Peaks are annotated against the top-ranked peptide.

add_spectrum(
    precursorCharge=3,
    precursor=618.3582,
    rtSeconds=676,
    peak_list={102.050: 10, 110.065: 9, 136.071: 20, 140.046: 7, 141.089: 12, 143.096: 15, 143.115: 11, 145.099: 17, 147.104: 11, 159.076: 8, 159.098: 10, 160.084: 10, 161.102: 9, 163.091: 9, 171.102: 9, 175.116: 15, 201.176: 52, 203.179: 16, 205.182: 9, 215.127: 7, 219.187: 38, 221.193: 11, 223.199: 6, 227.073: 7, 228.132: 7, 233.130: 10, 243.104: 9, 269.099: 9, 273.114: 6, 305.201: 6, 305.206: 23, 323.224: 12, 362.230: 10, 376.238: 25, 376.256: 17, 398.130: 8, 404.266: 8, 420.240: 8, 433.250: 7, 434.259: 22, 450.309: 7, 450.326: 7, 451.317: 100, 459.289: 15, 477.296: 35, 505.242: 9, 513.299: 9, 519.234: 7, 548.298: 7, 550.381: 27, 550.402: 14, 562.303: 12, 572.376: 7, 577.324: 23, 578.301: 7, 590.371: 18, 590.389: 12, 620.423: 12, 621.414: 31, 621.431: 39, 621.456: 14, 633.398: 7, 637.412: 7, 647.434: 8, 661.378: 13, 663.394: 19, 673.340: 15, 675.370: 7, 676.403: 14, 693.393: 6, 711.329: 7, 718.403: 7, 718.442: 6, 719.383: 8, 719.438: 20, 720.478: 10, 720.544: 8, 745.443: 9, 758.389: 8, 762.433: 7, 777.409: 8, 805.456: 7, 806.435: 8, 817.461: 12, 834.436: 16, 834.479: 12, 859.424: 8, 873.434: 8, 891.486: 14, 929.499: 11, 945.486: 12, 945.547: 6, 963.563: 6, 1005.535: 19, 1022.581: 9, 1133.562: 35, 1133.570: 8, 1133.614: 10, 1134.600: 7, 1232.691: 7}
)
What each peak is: 451.317 -> y(1)+ +K(itraq8) | 550.381 -> y(2)+ +V | 621.431 -> y(3)+ +A | 720.478 -> y(4)+ +V | 376.256 -> b(1)+ +(itraq8)-A | 477.296 -> b(2)+ +T | 590.389 -> b(3)+ +L | 834.436 -> b(5)+ +ED | 891.486 -> b(6)+ +G | 1005.535 -> b(7)+ +N | 1133.570 -> b(8)+ +Q | 459.289 -> b(2)-H2O+ | 572.376 -> b(3)-H2O+
Likeliest peptide: (itraq8)-ATLEDGNQVAVK(itraq8)
Estimated probability: 0.99
Close rivals: none close
Molecular formula: C66[13C]14H137N21[15N]2O26; Theoretical neutral mass: 1852.0516 Da; Mass error: +0.7 ppm; Matched intensity: 24%; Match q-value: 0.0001; Residues whose order the peaks leave open: E4-D5

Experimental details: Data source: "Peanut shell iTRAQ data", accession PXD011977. The sample was sourced from Arachis hypogaea. Conditions of this sample: run type: fraction series; material: shell; extract: high-pH reversed-phase peptide fraction; itraq channels: mixed treatment conditions. The proteins were cleaved with trypsin. Data acquired on TripleTOF 5600.